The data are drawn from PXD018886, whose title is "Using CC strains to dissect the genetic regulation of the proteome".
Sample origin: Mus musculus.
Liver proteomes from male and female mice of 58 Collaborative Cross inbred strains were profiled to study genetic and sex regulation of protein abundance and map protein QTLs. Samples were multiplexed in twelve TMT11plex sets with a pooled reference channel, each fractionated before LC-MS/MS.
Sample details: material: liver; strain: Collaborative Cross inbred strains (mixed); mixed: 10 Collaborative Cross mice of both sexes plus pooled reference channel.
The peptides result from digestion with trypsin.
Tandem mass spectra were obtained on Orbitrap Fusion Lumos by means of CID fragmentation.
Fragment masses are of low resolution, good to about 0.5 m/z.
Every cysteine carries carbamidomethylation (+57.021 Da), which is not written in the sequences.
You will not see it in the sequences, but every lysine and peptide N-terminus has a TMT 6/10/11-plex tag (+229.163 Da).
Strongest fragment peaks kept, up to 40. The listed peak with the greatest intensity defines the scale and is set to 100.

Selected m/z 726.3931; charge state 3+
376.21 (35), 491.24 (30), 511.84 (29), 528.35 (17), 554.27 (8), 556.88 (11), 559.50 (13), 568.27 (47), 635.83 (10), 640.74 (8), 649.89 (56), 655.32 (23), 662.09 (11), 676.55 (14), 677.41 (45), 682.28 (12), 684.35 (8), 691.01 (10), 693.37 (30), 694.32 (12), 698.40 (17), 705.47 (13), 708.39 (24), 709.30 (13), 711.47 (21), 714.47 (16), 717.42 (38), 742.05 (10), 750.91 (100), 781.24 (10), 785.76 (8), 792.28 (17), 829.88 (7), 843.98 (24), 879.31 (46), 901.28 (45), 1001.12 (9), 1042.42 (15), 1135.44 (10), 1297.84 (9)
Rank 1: RLYATTSLYSDWDK
Estimated probability: 0.99
Modified residues: only the fixed ones | Mass error: +0.2 ppm | Share of listed intensity explained: 63% | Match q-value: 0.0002 | Species: Mus musculus | Precursor neutral mass: 2176.157 Da | Order not shown by the fragments: R1-S7
Fragment ions:
| m/z | ion |
|---|---|
| 376.21 | y1 |
| 491.24 | y2 |
| 511.84 | b7²⁺ |
| 559.50 | b8-H2O²⁺ |
| 568.27 | b8²⁺ |
| 640.74 | b9-H2O²⁺ |
| 649.89 | b9²⁺ |
| 677.41 | y3 |
| 684.35 | b10-H2O²⁺ |
| 693.37 | b10²⁺ |
| 742.05 | b11-H2O²⁺ |
| 750.91 | b11²⁺ |
| 792.28 | y4 |
| 843.98 | b12²⁺ |
| 879.31 | y5 |
| 901.28 | b13²⁺ |
| 1042.42 | y6 |